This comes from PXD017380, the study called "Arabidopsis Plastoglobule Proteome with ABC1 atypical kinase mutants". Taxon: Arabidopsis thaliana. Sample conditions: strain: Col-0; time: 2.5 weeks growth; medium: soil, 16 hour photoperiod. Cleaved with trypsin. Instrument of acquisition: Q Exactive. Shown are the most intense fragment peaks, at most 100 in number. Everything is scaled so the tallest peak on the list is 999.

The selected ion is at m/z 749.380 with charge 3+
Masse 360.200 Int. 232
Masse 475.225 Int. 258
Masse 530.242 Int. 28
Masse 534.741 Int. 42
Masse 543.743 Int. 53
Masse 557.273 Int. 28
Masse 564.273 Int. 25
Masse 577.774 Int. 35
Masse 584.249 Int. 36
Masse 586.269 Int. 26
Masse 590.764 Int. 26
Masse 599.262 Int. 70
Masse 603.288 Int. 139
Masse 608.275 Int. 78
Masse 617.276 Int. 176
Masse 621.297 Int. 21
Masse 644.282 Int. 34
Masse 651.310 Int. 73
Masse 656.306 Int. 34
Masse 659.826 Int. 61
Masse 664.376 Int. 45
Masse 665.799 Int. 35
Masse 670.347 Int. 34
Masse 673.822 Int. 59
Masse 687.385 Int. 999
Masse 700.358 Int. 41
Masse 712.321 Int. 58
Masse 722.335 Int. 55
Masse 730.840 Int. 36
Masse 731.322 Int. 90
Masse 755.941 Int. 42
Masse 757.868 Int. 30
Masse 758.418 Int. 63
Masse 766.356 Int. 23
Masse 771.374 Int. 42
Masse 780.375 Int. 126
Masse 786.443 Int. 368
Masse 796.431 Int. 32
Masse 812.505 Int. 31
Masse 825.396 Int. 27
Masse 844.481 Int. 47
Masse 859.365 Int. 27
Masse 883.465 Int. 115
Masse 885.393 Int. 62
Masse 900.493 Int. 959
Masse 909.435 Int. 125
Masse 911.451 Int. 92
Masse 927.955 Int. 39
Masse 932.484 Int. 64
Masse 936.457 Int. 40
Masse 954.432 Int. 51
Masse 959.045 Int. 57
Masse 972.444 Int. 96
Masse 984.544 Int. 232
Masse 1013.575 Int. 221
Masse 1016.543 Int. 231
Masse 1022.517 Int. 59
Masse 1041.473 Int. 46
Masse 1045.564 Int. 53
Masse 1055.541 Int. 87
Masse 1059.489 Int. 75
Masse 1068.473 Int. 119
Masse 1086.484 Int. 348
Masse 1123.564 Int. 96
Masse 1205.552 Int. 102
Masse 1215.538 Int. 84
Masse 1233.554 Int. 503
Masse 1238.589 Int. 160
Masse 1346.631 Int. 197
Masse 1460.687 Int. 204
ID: SSSLQSH[+57.0215]TSNFLNVLVDANR (prob. 0.70)
Peak identities: 360.200 = y_3, 475.225 = y_4, 534.741 = b_10-18^2, 543.743 = b_10^2, 557.273 = y_5-17, 608.275 = b_11-18^2, 617.276 = b_11^2, 670.347 = y_6-17, 673.822 = b_12^2, 687.385 = y_6, 722.335 = b_13-17^2, 730.840 = b_13^2, 766.356 = b_7-18, 771.374 = b_14-18^2, 780.375 = b_14^2, 786.443 = y_7, 883.465 = y_8-17, 885.393 = b_8, 900.493 = y_8, 927.955 = y_16-17^2, 936.457 = y_16^2, 954.432 = b_9-18, 972.444 = b_9, 1013.575 = y_9, 1068.473 = b_10-18, 1086.484 = b_10, 1123.564 = p^2, 1205.552 = a_11, 1215.538 = b_11-18, 1233.554 = b_11, 1346.631 = b_12, 1460.687 = b_13